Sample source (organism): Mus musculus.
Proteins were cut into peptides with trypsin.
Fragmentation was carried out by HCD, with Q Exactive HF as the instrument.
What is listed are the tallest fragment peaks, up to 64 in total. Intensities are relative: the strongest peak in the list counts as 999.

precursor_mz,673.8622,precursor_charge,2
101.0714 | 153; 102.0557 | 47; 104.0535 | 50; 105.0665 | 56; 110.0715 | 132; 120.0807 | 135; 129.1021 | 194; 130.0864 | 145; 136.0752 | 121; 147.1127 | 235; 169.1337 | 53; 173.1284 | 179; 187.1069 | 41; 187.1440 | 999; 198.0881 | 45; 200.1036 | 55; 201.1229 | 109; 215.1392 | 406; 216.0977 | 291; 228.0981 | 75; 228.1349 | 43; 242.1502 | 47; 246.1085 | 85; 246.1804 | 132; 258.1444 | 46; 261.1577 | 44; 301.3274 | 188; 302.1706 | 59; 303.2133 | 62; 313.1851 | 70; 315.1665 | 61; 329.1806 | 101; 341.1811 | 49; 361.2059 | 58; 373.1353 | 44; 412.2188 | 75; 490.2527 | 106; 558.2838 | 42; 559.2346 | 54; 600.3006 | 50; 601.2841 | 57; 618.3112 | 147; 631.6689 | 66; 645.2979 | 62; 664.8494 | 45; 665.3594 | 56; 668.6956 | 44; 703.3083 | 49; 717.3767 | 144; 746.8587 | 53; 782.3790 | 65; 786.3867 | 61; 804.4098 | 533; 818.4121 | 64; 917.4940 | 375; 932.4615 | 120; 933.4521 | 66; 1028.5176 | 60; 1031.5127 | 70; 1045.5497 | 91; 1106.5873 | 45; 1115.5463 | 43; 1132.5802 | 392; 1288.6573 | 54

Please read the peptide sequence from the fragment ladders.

A precursor at m/z 673.8622 with charge 2+ means a neutral mass of 1345.710 Da.

Take water plus a proton (19.018) as the start and read the y series from the C-terminus:
y1 147.1127: +128.0949 = K
y2 246.1804: +99.0677 = V
y3 361.2059: +115.0255 = D
y4 490.2527: +129.0468 = E
y5 618.3112: +128.0585 = Q
y6 717.3767: +99.0655 = V
y7 804.4098: +87.0331 = S
y8 917.4940: +113.0842 = L/I
y9 1045.5497: +128.0557 = Q
y10 1132.5802: +87.0305 = S
Step from the last y ion to MH+: 214.14 = a gap, perhaps L/I + T

b ions: N-terminus first, starting mass one proton (1.007):
b2 215.1392: +214.1319 = a gap, perhaps L/I + T
b3 302.1706: +87.0314 = S

Result: <gap 214.1319>SQLSVQEDVK, incomplete where a mass is shown. Read L as L or I.

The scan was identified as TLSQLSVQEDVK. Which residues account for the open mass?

214.1319: TL, 214.132 by calculation
The peptide's calculated mass is 1345.709 Da.

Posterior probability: 99%
Assignments: 101.0714 (imm. Q); 102.0557 (imm. E); 129.1021 (y1-H2O); 130.0864 (y1-NH3); 147.1127 (y1); 173.1284 (int. LS-CO); 187.1069 (int. SV); 187.1440 (a2); 198.0881 (int. SQ-H2O); 201.1229 (int. LS); 215.1392 (b2); 216.0977 (int. SQ); 228.1349 (int. VQ); 242.1502 (int. QL); 246.1804 (y2); 302.1706 (b3); 315.1665 (int. SVQ); 329.1806 (int. LSQ); 361.2059 (y3); 373.1353 (int. QED); 412.2188 (b4-H2O); 490.2527 (y4); 558.2838 (y10-NH3++); 600.3006 (y5-H2O); 601.2841 (y5-NH3); 618.3112 (y5); 664.8494 (prec-H2O++); 717.3767 (y6); 804.4098 (y7); 917.4940 (y8); 1028.5176 (y9-NH3); 1045.5497 (y9); 1115.5463 (y10-NH3); 1132.5802 (y10)